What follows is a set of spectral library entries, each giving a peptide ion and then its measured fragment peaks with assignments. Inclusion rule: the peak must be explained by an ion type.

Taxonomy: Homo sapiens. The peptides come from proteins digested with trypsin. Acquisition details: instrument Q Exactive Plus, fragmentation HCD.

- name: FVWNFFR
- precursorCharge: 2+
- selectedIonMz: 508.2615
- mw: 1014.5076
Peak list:
120.0808(100) <Imm-F>
159.0913(16) <Imm-W>
175.1187(12) <y1>
219.1489(44) <a2>
247.1438(4) <b2>
305.1605(4) <y2-NH3>
322.1866(3) <y2>
448.2003(3) <internal-WNF>
469.2588(6) <y3>
566.2667(3) <y4-NH3>
583.2978(18) <y4>
752.3491(4) <y5-NH3>
769.3772(55) <y5>
868.4512(5) <y6>
Probability correct: 99%

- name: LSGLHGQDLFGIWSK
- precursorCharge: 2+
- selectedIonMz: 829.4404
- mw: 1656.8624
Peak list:
110.0715(60) <Imm-H>
120.0808(18) <Imm-F>
129.1023(39) <y1-H2O>
130.0862(21) <y1-NH3>
147.1127(41) <y1>
159.0916(100) <Imm-W>
195.0875(9) <internal-HG>
201.1229(7) <b2>
216.1339(19) <y2-H2O>
234.1446(91) <y2>
240.1339(31) <b3-H2O>
251.1500(7) <internal-LH>
258.1445(23) <b3>
274.1187(8) <internal-WS>
308.1707(6) <internal-GLH>
395.2034(12) <internal-SGLH>
402.2129(7) <y3-H2O>
403.1988(6) <y3-NH3>
420.2236(99) <y3>
438.1742(9) <internal-HGQD>
480.2928(34) <a5>
490.2771(6) <b5-H2O>
508.2877(32) <b5>
533.3107(9) <y4>
565.3101(9) <b6>
590.3304(27) <y5>
644.3270(46) <y11++>
693.3667(11) <b7>
729.3783(8) <y13++>
737.4024(15) <y6>
772.8971(10) <y14++>
790.3831(6) <b8-H2O>
808.3938(30) <b8>
820.4324(8) <parent-H2O++>
850.4840(14) <y7>
893.4846(6) <a9>
921.4780(21) <b9>
965.5059(9) <y8>
1068.5459(16) <b10>
1093.5715(7) <y9>
1107.5576(8) <b11-H2O>
1125.5673(54) <b11>
1150.5880(45) <y10>
1210.6548(14) <a12>
1238.6516(42) <b12>
1287.6461(18) <y11>
Probability correct: 99%

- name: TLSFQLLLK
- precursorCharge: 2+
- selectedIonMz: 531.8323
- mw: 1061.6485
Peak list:
101.0712(16) <Imm-Q>
120.0808(39) <Imm-F>
129.1022(17) <y1-H2O>
130.0865(8) <y1-NH3>
147.1126(13) <y1>
173.1284(2) <internal-LS-CO>
187.1439(100) <a2>
197.1283(4) <b2-H2O>
199.1803(6) <internal-LL-CO>
201.1231(4) <internal-LS>
207.1128(5) <internal-SF-CO>
215.1388(16) <b2>
227.1748(5) <internal-LL>
235.1072(3) <internal-SF>
242.1494(4) <internal-QL>
260.1969(7) <y2>
276.1342(3) <internal-FQ>
363.1660(15) <internal-SFQ>
373.2803(6) <y3>
389.2172(3) <internal-FQL>
476.2501(15) <internal-LSFQ>
486.3666(5) <y4>
614.4258(3) <y5>
761.4855(4) <y6>
848.5238(27) <y7>
Probability correct: 99%

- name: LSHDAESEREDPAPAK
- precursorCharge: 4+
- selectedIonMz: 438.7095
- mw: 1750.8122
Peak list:
102.0551(26) <Imm-E>
110.0714(56) <Imm-H>
112.0869(11) <Imm-R-NH3>
129.1022(100) <y1-H2O>
130.0861(45) <y1-NH3>
147.1127(72) <y1>
158.1047(10) <y3++>
173.1289(10) <a2>
201.1229(11) <b2>
218.1497(37) <y2>
315.2029(83) <y3>
338.1824(10) <b3>
340.1249(12) <internal-SHD>
386.2428(9) <y4>
453.2074(12) <b4>
483.2959(20) <y5>
498.2299(11) <internal-REDP>
626.2680(13) <b11-H2O++>
635.2702(53) <b11++>
Probability correct: 99%

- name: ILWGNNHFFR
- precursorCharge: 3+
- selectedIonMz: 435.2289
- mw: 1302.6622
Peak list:
110.0714(21) <Imm-H>
112.0872(11) <Imm-R-NH3>
120.0807(54) <Imm-F>
158.0923(11) <y1-NH3>
159.0916(88) <Imm-W>
175.1188(100) <y1>
199.1801(65) <a2>
227.1756(13) <b2>
244.1083(6) <internal-WG>
303.6601(8) <y4++>
305.1593(15) <y2-NH3>
322.1870(22) <y2>
437.7027(9) <y7-NH3++>
446.2148(20) <y7++>
469.2538(31) <y3>
530.7401(46) <y8-NH3++>
539.2550(14) <y8++>
606.3185(21) <y4>
720.3646(14) <y5>
834.3998(9) <y6>
874.3885(8) <y7-NH3>
891.4221(52) <y7>
Probability correct: 99%